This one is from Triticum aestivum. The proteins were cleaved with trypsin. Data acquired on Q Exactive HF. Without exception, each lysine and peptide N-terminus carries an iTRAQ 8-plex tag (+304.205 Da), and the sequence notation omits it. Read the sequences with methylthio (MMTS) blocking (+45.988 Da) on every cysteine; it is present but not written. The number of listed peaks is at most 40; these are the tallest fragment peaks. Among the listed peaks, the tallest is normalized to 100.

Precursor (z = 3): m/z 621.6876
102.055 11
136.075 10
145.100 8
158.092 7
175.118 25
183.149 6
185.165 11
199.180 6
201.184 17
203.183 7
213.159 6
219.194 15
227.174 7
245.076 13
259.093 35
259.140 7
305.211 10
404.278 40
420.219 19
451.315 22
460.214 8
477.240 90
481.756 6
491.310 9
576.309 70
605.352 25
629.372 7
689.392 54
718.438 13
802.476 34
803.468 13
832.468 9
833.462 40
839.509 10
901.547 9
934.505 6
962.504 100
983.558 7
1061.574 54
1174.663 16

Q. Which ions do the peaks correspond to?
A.
102.06  E immonium
158.09  y1-NH3
175.12  y1
185.17  internal VI-CO
199.18  internal IL-CO
213.16  internal VI
227.17  internal IL
245.08  internal DE
259.14  y2-NH3
305.21  whole tag
404.28  b1
420.22  y4
460.21  y5-NH3
477.24  y5
491.31  b2
576.31  y6
605.35  b3
689.39  y7
718.44  b4
802.48  y8
833.46  b5
901.55  y9
962.50  b6
1061.57  b7
1174.66  b8

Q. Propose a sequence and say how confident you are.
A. VSNLDEVILVGGSTR [firm]